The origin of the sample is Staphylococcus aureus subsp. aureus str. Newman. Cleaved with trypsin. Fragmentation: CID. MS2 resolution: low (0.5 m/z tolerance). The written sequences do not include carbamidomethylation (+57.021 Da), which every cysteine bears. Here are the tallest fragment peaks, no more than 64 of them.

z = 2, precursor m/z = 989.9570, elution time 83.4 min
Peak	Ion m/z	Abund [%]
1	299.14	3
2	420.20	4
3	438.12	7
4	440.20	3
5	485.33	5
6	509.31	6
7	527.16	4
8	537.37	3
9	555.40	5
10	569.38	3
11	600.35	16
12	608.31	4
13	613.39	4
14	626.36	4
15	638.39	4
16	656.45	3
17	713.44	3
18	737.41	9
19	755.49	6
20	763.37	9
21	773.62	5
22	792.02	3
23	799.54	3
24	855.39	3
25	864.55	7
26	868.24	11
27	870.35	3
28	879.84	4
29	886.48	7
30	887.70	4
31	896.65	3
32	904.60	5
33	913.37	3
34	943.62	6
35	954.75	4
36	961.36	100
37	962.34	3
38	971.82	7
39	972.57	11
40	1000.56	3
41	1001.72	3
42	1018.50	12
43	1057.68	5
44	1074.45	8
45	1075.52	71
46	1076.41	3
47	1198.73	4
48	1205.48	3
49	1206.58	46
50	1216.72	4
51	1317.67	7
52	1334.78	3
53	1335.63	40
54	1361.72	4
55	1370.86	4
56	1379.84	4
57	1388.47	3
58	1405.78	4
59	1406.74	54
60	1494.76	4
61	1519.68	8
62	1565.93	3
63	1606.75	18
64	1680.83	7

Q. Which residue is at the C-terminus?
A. Arginine, symbol R.

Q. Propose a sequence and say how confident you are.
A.
#1 VSSVSIAEMNPTYDADNR(+10) - 0.99

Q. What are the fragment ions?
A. {"y2": 299.14, "y4": 485.33, "y5": 600.35, "y6": 763.37, "y7": 864.55, "y8": 961.36, "y9": 1075.52, "y10": 1206.58, "y11": 1335.63, "y12": 1406.74, "y13": 1519.68, "y14": 1606.75, "b8": 773.62, "b9": 904.60, "b10": 1018.50, "b12": 1216.72, "b13": 1379.84, "b14": 1494.76, "b16": 1680.83, "y11-H2O": 1317.67, "b6-H2O": 555.40, "b7-H2O": 626.36, "b8-H2O": 755.49, "b9-H2O": 886.48, "b10-H2O": 1000.56, "b12-H2O": 1198.73, "b13-H2O": 1361.72, "y8 M+1": 962.34, "y9 M+1": 1076.41}

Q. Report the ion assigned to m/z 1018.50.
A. That's b10 at m/z 1018.50, in other words the first 10 residues (VSSVSIAEMN), charge 1+.

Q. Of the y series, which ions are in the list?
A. y2, y4, y5, y6, y7, y8, y9, y10, y11, y12, y13 and y14.

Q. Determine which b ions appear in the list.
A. b8, b9, b10, b12, b13, b14 and b16.

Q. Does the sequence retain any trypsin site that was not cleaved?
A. Missed cleavages: none.